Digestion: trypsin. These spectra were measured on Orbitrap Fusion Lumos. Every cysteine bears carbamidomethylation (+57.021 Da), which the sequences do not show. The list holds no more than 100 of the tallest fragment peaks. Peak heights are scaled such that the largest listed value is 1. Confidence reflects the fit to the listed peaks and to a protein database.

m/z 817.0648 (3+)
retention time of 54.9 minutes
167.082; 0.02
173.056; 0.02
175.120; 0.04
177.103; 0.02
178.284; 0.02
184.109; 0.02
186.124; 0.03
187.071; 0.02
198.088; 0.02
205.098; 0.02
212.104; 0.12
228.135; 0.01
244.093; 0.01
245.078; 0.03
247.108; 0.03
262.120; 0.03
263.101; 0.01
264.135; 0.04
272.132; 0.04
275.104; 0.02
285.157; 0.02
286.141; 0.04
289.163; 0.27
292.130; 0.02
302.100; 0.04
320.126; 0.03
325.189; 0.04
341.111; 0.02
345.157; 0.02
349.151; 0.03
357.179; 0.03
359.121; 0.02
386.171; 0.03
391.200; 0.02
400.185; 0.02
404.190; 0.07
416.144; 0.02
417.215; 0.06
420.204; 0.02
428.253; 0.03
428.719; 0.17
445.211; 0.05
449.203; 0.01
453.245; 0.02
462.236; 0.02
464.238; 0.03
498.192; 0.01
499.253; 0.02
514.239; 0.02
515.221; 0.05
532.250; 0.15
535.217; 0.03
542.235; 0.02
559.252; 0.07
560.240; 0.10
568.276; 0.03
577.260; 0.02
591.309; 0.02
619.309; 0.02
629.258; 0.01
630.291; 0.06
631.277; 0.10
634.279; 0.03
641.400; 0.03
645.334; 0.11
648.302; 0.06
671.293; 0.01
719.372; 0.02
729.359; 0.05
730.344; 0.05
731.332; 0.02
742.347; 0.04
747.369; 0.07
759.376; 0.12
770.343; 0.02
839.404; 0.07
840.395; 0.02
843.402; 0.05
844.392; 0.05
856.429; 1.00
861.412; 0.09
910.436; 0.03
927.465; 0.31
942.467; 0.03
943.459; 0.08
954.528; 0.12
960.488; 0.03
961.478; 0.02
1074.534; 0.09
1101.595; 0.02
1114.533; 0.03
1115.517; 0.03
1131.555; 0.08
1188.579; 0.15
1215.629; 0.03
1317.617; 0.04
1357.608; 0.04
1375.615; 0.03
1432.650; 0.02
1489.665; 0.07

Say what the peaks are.
175.120: y1; 289.163: y2; 404.190: y3; 532.250: y4; 645.334: y5; 759.376: y6; 856.429: y7; 428.719: y7++; 927.465: y8; 464.238: y8++; 1074.534: y9; 1131.555: y10; 1188.579: y11; 1317.617: y12; 1432.650: y13; 1489.665: y14; 514.239: y4-H2O; 515.221: y4-NH3; 742.347: y6-NH3; 839.404: y7-NH3; 420.204: y7-NH3++; 910.436: y8-NH3; 173.056: GD internal; 177.103: GF-CO internal; 184.109: PN-CO internal; 187.071: DA internal; 205.098: GF internal; 212.104: PN internal; 228.135: NI internal; 244.093: QD internal; 245.078: DE internal; 262.120: GGF internal; 285.157: AVN internal; 286.141: GID internal; 302.100: GDE internal; 325.189: PNI internal; 357.179: IQD internal; 359.121: GDEG internal; 386.171: NVGD internal; 400.185: DAVN internal; 449.203: YGID internal; 453.245: PNIQ internal; 568.276: PNIQD internal

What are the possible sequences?
KYGIDAVNVGDEGGFAPNIQDNR (near certain)

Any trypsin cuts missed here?
1 (after K1).

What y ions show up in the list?
y1, y2, y3, y4, y5, y6, y7, y8, y9, y10, y11, y12, y13 and y14.